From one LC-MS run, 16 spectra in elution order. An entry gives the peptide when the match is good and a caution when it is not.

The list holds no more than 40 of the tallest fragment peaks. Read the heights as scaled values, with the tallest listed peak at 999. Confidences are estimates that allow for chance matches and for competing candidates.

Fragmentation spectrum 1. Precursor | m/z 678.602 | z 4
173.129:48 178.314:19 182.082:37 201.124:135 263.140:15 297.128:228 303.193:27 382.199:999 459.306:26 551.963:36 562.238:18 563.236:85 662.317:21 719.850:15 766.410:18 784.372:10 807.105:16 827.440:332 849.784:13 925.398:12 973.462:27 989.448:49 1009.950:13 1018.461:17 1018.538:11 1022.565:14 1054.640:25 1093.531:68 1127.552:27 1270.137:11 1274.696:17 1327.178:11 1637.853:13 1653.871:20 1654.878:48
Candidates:
* RVVSSIEQKTEGAEKKQQM[Oxidation]AREY, very likely
Theoretical neutral mass: 2710.3708 Da
Species: Homo sapiens
Assigned peaks: y_1 +Y (182.08); z_7 (925.40); z_12²⁺ (719.85); z_13²⁺ +E (784.37); z_19²⁺ (1127.55); z_22²⁺ +VVS (1270.14); c_4 (459.31); c_14²⁺ (766.41); c_18²⁺ (1022.57); c_22³⁺ (849.78)

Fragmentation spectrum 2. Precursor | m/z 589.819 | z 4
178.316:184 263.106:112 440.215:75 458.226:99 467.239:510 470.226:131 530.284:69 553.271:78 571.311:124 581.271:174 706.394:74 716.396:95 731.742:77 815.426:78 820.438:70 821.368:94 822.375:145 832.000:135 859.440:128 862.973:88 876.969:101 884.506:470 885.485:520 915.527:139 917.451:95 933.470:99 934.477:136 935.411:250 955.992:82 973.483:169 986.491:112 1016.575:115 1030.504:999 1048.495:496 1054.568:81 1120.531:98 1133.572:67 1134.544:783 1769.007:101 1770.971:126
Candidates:
* SLKTREGNVRVSRELPGHTGY, toss-up
Assigned peaks: z_17²⁺ (955.99)

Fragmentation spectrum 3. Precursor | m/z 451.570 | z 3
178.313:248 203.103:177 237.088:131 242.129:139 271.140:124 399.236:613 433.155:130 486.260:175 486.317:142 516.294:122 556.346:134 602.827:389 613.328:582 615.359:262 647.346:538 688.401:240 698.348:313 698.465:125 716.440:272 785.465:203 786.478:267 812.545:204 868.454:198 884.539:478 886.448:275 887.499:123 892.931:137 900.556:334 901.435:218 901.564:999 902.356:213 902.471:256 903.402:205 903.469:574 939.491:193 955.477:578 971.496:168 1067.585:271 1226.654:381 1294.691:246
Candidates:
* [Gln->pyro-Glu]-QAAKDPSAVAKHF, near certain
Theoretical neutral mass: 1351.6884 Da
Species: Homo sapiens
Assigned peaks: y_9 (971.50); z_4 (486.26); z_9 (955.48); z_12²⁺ +AAK (613.33); c_3 +[Gln->pyro-Glu]-QAA (271.14); c_4 +K (399.24); c_7 +DPS (698.35); c_9 +AV (868.45); c_10 +A (939.49); c_11 +K (1067.59); c_12²⁺ +H (602.83); z_12+H (1226.65); b_3-NH3 (237.09)

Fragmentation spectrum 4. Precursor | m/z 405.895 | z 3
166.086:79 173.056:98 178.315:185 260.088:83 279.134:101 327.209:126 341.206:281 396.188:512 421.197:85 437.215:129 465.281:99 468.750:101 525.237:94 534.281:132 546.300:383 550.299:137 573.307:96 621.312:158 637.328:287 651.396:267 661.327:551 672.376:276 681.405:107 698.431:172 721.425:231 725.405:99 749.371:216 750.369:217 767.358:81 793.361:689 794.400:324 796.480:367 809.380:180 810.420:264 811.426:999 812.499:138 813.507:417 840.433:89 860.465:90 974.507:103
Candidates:
* TQIKDAVRDGL, long shot
Assigned peaks: c_8²⁺ (465.28); b_10-NH3²⁺ (534.28)

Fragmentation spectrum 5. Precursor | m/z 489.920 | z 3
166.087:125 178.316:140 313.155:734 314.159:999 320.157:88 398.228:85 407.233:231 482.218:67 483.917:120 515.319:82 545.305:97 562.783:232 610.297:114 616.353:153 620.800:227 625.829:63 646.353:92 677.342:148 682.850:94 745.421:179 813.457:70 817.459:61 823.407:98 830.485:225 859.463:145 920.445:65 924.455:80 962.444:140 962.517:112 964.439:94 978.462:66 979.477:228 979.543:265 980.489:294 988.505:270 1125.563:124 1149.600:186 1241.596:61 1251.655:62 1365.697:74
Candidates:
* SNTKPTVNEHDLL, near certain
Theoretical neutral mass: 1466.7365 Da
Species: Homo sapiens
Assigned peaks: z_5 (610.30); z_7 +VN (823.41); z_8 +T (924.46); z_10 +KP (1149.60); z_11²⁺ +T (625.83); z_12²⁺ +N (682.85); c_3 +SNT (320.16); c_5 +KP (545.31); c_6 +T (646.35); c_7 +V (745.42); c_8 +N (859.46); c_9 +E (988.51); c_10 +H (1125.56); c_11²⁺ +D (620.80); c_12²⁺ +L (677.34); z_11+H (1251.66); z_12+H (1365.70); p-H2O³⁺ (483.92)

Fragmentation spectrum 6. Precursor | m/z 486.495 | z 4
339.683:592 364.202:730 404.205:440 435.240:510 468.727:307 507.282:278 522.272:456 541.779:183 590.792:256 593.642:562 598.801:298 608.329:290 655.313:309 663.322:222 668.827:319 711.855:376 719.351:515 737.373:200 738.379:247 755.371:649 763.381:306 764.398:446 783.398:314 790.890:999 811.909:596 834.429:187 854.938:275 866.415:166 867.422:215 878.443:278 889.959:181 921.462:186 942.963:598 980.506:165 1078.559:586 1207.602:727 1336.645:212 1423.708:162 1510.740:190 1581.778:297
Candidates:
* SMKASLENSLEETKGRY, near certain
Theoretical neutral mass: 1941.9466 Da
Assigned peaks: y_9²⁺ (541.78); y_10²⁺ +N (598.80); y_11²⁺ +E (663.32); y_13²⁺ +SL (763.38); z_4 (507.28); z_5 +T (608.33); z_6 +E (737.37); z_7 +E (866.42); z_10²⁺ +NSL (590.79); z_11²⁺ +E (655.31); z_12²⁺ +L (711.86); z_13²⁺ +S (755.37); z_14²⁺ +A (790.89); z_15²⁺ +K (854.94); c_3 +SMK (364.20); c_4 +A (435.24); c_5 +S (522.27); c_7 +LE (764.40); c_8 +N (878.44); c_10 +SL (1078.56); c_11 +E (1207.60); c_12 +E (1336.65); c_12²⁺ (668.83); c_13²⁺ +T (719.35); c_14²⁺ +K (783.40); c_15²⁺ +G (811.91); c_16²⁺ +R (889.96); c_16³⁺ (593.64); z_6+H (738.38); z_7+H (867.42); z_8+H (980.51); z_12+H (1423.71); z_13+H (1510.74); z_14+H (1581.78)

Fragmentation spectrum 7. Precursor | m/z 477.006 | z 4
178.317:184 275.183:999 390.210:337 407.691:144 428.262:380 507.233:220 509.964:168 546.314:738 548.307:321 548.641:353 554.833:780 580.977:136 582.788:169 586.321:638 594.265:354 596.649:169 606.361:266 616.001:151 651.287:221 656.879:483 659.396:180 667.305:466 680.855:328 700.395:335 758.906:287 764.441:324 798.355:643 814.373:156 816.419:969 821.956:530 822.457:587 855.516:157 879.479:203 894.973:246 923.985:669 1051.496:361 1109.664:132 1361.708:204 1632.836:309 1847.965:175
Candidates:
* TRDRLVPGPVFGSKDNF, near certain
Theoretical neutral mass: 1903.9904 Da
Species: Homo sapiens
Assigned peaks: y_6 (667.31); y_7 +F (814.37); y_7²⁺ (407.69); y_11²⁺ (582.79); z_4 (507.23); z_5 +S (594.27); z_6 +G (651.29); z_7 +F (798.36); z_10 +GPV (1051.50); z_13²⁺ +LVP (680.86); z_14²⁺ +R (758.91); z_15²⁺ +D (816.42); z_16³⁺ +R (596.65); c_2 +TR (275.18); c_3 +D (390.21); c_4 +R (546.31); c_5 +L (659.40); c_7 +VP (855.52); c_7²⁺ (428.26); c_10²⁺ +GPV (554.83); c_12²⁺ +FG (656.88); c_13²⁺ +S (700.40); c_14²⁺ +K (764.44); c_14³⁺ (509.96); c_15²⁺ +D (821.96); c_15³⁺ (548.31); c_16³⁺ +N (586.32); z_13+H (1361.71); z_15+H (1632.84); c_15³⁺ iso1 (548.64); c_15²⁺ iso1 (822.46)

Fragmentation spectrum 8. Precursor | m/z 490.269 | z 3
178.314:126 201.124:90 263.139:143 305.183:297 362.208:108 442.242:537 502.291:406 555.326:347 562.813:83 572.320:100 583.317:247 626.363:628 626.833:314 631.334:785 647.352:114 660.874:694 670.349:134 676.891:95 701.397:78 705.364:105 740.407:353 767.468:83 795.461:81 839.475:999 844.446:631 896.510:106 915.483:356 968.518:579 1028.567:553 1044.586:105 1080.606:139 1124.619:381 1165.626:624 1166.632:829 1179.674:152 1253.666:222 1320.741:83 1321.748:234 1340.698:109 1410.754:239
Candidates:
* LSSHIANVERVPF, near certain
Theoretical neutral mass: 1467.7834 Da
Assigned peaks: y_2 +PF (263.14); y_3 +V (362.21); y_5 +ER (647.35); y_9 (1044.59); z_4 (502.29); z_5 +E (631.33); z_7 +NV (844.45); z_8 +A (915.48); z_9 +I (1028.57); z_10 +H (1165.63); z_10²⁺ (583.32); z_11²⁺ +S (626.83); z_12²⁺ +S (670.35); b_2 +LS (201.12); c_3 +LSS (305.18); c_4 +H (442.24); c_5 +I (555.33); c_6 +A (626.36); c_7 +N (740.41); c_8 +V (839.48); c_9 +E (968.52); c_10 +R (1124.62); c_10²⁺ (562.81); c_12 +VP (1320.74); c_12²⁺ (660.87); z_10+H (1166.63); z_11+H (1253.67); z_12+H (1340.70); b_7-H2O (705.36)

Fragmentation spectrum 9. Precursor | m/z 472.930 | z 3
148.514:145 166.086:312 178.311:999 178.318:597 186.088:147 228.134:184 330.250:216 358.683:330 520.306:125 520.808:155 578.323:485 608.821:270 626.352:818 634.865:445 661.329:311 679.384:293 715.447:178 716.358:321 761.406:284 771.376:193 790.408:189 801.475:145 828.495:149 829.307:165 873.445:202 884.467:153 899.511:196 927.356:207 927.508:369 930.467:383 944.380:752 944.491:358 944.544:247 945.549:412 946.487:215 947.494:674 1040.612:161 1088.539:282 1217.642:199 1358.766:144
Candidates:
* AIKKQDEPIDLF, very likely
Theoretical neutral mass: 1415.7660 Da
Species: Homo sapiens
Assigned peaks: y_1 +F (166.09); z_9 (1088.54); z_10²⁺ +K (608.82); b_11²⁺ (626.35); c_3 +AIK (330.25); c_9 (1040.61); c_9²⁺ (520.81); c_10²⁺ +D (578.32); c_11²⁺ +L (634.87); z_10+H (1217.64)

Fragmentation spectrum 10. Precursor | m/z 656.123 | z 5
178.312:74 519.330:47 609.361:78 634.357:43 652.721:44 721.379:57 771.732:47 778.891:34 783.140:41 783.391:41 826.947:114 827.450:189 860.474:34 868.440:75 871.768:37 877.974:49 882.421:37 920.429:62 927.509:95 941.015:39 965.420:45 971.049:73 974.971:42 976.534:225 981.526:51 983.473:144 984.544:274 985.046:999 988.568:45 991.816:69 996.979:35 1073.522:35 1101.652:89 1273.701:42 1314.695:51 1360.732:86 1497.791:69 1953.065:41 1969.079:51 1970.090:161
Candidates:
* FIIQDRC[Carbamidomethyl]PHTRDSTIQVVENGESSQGRF, very likely
Theoretical neutral mass: 3275.5742 Da
Species: Homo sapiens
Assigned peaks: z_9 (965.42); z_18²⁺ (996.98); z_24³⁺ (920.43); c_4 (519.33); c_5 +D (634.36); c_11²⁺ (721.38); c_12²⁺ +D (778.89); c_19³⁺ (771.73); c_22³⁺ +NGE (871.77); p-NH3⁵⁺ (652.72)

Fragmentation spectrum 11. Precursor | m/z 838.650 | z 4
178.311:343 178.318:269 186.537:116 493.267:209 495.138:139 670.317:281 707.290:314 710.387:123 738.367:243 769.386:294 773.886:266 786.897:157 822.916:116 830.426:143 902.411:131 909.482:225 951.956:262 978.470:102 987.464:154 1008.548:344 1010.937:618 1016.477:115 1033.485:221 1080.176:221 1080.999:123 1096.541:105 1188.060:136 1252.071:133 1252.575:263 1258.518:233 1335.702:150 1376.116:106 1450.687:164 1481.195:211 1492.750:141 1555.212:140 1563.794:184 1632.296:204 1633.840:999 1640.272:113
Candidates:
* FIDFVARETTC[Carbamidomethyl]SKESNEELTESC[Carbamidomethyl]ETKKL, very likely
Theoretical neutral mass: 3350.5646 Da
Species: Homo sapiens
Assigned peaks: y_21²⁺ (1252.07); z_8 (978.47); z_12 (1450.69); z_25³⁺ (987.46); c_6 (710.39); c_13²⁺ (786.90); c_16²⁺ +ESN (951.96); c_17²⁺ +E (1016.48); c_18²⁺ +E (1081.00); c_20²⁺ +LT (1188.06); c_21²⁺ +E (1252.58); c_23²⁺ +SC[Carbamidomethyl] (1376.12); c_26²⁺ +ETK (1555.21)
Probably co-isolated: GGEVQAGAVQAGAGGPPAAL (2+, m/z 839.43): b_8 (670.32); b_9 (769.39); y_11 (909.48); y_12 (1008.55); b_13 (1096.54); y_16 (1335.70)

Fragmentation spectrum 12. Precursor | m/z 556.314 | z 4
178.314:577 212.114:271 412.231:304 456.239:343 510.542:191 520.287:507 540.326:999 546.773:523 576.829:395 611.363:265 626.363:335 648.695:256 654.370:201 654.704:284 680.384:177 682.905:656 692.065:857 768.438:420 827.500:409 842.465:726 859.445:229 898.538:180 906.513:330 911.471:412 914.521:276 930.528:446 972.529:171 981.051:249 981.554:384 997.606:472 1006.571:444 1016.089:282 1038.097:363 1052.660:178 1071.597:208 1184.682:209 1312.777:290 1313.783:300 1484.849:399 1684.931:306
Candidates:
* HGTVKAENGKLVINGNPITIF, near certain
Theoretical neutral mass: 2221.2219 Da
Species: Homo sapiens
Assigned peaks: y_17²⁺ (914.52); z_8 (859.45); z_9 +I (972.53); z_10 +V (1071.60); z_11 +L (1184.68); z_12 +K (1312.78); z_16²⁺ (842.47); z_17²⁺ +K (906.51); z_19²⁺ +TV (1006.57); b_19³⁺ (648.70); c_2 +HG (212.11); c_4 +TV (412.23); c_5 +K (540.33); c_6 +A (611.36); c_9 +ENG (911.47); c_9²⁺ (456.24); c_10²⁺ +K (520.29); c_11²⁺ +L (576.83); c_12²⁺ +V (626.36); c_13²⁺ +I (682.91); c_15²⁺ +NG (768.44); c_18²⁺ +NPI (930.53); c_19²⁺ +T (981.05); c_19³⁺ (654.37); c_20³⁺ +I (692.07); z_12+H (1313.78); z_14+H (1484.85); z_16+H (1684.93); c_19³⁺ iso1 (654.70); c_19²⁺ iso1 (981.55)

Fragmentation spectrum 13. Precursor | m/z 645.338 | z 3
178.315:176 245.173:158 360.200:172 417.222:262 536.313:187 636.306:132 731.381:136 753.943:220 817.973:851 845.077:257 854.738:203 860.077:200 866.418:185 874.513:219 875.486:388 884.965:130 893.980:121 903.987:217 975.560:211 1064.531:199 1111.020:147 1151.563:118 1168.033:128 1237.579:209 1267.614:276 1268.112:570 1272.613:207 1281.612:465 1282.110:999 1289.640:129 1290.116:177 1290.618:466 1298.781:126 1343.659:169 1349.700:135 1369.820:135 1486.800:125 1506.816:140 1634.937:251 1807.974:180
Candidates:
* VVTSQVVNTANEAREVAF, toss-up
Assigned peaks: b_17²⁺ (884.97); c_14 (1486.80)

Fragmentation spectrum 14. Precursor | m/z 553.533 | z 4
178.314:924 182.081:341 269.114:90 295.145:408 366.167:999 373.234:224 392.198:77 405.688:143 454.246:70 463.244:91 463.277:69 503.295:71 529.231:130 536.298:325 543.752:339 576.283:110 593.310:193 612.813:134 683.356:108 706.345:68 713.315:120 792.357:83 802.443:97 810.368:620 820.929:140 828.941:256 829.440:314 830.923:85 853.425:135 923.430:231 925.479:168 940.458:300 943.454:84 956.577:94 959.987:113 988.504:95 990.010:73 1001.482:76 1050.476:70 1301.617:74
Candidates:
* ESRIAEVDASVVREIC[Carbamidomethyl]SKY, very likely
Theoretical neutral mass: 2210.1001 Da
Species: Homo sapiens
Assigned peaks: y_1 +Y (182.08); z_10²⁺ (612.81); z_17²⁺ (990.01); c_4 (503.30); c_7 +AEV (802.44); c_9 +DA (988.50); c_17²⁺ (959.99); z_7+H (940.46)

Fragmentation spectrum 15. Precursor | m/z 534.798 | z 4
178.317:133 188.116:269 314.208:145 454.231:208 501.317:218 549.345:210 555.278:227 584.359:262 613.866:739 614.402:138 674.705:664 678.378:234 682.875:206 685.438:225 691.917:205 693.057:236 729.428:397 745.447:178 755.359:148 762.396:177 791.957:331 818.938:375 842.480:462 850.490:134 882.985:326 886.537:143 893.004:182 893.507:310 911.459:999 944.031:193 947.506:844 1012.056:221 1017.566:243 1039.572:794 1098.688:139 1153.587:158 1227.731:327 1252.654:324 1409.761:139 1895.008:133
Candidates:
* SFTTTAEREIVRDIKEKL, near certain
Theoretical neutral mass: 2135.1586 Da
Assigned peaks: y_6 (745.45); y_14²⁺ (850.49); z_4 (501.32); z_5 +I (614.40); z_6 +D (729.43); z_9²⁺ +IVR (549.35); z_10²⁺ +E (613.87); z_11²⁺ +R (691.92); z_13²⁺ +AE (791.96); z_14²⁺ +T (842.48); z_15²⁺ +T (893.00); z_17³⁺ +FT (678.38); c_4 (454.23); c_5 +T (555.28); c_7 +AE (755.36); c_8 +R (911.46); c_10 +EI (1153.59); c_11 +V (1252.65); c_13²⁺ +RD (762.40); c_14²⁺ +I (818.94); c_15²⁺ +K (882.99); c_16²⁺ +E (947.51); c_17³⁺ +K (674.71); z_7+H (886.54); z_9+H (1098.69); z_10+H (1227.73); z_15²⁺ iso1 (893.51)

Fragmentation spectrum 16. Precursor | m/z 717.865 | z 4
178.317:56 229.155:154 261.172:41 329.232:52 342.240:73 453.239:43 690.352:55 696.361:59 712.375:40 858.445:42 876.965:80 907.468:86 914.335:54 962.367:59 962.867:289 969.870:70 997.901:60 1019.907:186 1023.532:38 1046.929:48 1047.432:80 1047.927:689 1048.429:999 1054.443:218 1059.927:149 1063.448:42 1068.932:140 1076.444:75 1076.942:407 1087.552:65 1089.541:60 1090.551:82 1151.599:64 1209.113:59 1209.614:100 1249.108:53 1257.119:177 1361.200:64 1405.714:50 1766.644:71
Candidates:
* IIEGMEEAGSVALEELVEKEKDRFF, very likely
Theoretical neutral mass: 2867.4263 Da
Species: Homo sapiens
Assigned peaks: y_5 (712.38); y_14²⁺ (876.97); y_22²⁺ (1257.12); z_3 +RFF (453.24); z_5 +KD (696.36); z_19²⁺ (1090.55); z_22²⁺ +GME (1249.11); c_6 (690.35); c_20²⁺ (1087.55); c_21²⁺ +K (1151.60); c_22²⁺ +D (1209.11); c_23³⁺ +R (858.45); c_24³⁺ +F (907.47); c_22²⁺ iso1 (1209.61)

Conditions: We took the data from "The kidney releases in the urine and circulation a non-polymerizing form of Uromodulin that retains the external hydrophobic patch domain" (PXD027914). This sample is of Homo sapiens origin. The study asks whether a non-polymerizing form of uromodulin that keeps the external hydrophobic patch (THP+EHP) exists in urine and serum. Uromodulin was immunoprecipitated from human urine (after removing polymerizing THP) or from serum and digested with trypsin or chymotrypsin to map its C terminus by LC-MS/MS with different fragmentation modes. Sample conditions: method: Orbitrap Fusion Lumos, chymotrypsin digest, EThcD. Enzymatic digestion was performed using chymotrypsin. The experiment used EThcD for fragmentation.